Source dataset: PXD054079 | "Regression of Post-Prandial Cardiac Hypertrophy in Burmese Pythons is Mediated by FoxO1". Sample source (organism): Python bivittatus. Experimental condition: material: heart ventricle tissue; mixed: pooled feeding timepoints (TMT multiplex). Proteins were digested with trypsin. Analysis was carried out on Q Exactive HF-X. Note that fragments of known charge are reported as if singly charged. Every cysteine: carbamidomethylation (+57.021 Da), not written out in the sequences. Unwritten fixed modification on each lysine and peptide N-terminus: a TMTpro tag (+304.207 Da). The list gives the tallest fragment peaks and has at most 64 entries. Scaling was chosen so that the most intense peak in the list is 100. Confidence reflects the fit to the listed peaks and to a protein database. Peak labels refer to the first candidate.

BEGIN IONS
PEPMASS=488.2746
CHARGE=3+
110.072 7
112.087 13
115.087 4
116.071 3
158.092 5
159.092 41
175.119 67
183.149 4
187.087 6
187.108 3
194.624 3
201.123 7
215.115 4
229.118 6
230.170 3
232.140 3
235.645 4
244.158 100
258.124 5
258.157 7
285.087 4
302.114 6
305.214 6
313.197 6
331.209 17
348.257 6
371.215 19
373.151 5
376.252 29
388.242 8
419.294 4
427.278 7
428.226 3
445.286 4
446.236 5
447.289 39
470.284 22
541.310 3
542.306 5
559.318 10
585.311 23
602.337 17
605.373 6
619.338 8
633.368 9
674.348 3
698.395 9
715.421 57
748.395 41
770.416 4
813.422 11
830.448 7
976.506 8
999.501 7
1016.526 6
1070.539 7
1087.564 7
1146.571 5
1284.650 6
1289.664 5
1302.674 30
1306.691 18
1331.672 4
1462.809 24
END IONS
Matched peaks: y1+ +R at 175.119, y3+ +GR at 388.242, y3++ at 194.624, y4++ +V at 244.158, y5+ +D at 602.337, y6+ +I at 715.421, y7+ +D at 830.448, y8+ +W at 1016.526, y9+ +A at 1087.564, b1+ +A at 376.252, b2+ +A at 447.289, b3+ +W at 633.368, b4+ +D at 748.395, b6+ +ID at 976.506, y1-NH3+ at 158.092, y3-NH3+ at 371.215, y4-NH3+ at 470.284, y4-NH3++ at 235.645, y5-NH3+ at 585.311, y6-NH3+ at 698.395, y7-NH3+ at 813.422, y8-NH3+ at 999.501, y9-NH3+ at 1070.539, a1+ at 348.257, a2+ at 419.294, a3+ at 605.373, parent+ at 1462.809, int. DI-CO at 201.123, int. DI at 229.118, int. AW at 258.124, int. WD at 302.114, int. VGR at 313.197, int. AWD at 373.151, int. DVGR at 428.226, R-NH3 immonium at 112.087, W immonium at 159.092, tag ion at 305.214
Possible identities:
1. AAWDIDVGRR, probability 0.99
Elemental formula: C58[13C]7H104N18[15N]2O18; Monoisotopic mass: 1461.8013 Da; Precursor error: +0.5 ppm; Explained intensity: 78%; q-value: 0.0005; From protein: Medium-chain specific acyl-CoA dehydrogenase, mitochondrial (ACADM, A0A9F2WGY5); Precursor neutral mass: 1461.802 Da; Stretches of unproven order: G8-R9